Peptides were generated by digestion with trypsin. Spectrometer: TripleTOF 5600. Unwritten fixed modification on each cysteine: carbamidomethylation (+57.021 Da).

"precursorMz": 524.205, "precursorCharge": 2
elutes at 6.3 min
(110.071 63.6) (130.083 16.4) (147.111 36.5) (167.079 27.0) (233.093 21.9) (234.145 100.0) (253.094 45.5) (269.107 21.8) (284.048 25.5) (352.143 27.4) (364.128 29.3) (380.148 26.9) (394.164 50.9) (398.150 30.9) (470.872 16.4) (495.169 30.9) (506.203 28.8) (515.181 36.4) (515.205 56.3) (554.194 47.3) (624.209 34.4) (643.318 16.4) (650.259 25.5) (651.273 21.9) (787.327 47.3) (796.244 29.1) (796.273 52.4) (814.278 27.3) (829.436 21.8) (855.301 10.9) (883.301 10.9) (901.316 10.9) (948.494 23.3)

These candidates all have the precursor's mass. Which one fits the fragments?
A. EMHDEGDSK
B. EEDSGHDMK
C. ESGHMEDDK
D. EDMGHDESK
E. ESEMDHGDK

Which one? A, EMHDEGDSK. Totals of matched b and y ions: 8 for A, 2 for B, 3 for C, 4 for D and 2 for E.

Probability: 0.98
Interpreted peaks:
110.071	H immonium
130.083	y1-NH3
147.111	y1
233.093	a2
234.145	y2
253.094	internal HD
269.107	internal MH
380.148	b3-H2O
394.164	y7^2
398.150	b3
495.169	b4-H2O
515.205	p-H2O^2
624.209	b5-H2O
650.259	y6
651.273	y6 M+1
787.327	y7
796.244	b7-H2O
814.278	b7
883.301	b8-H2O
901.316	b8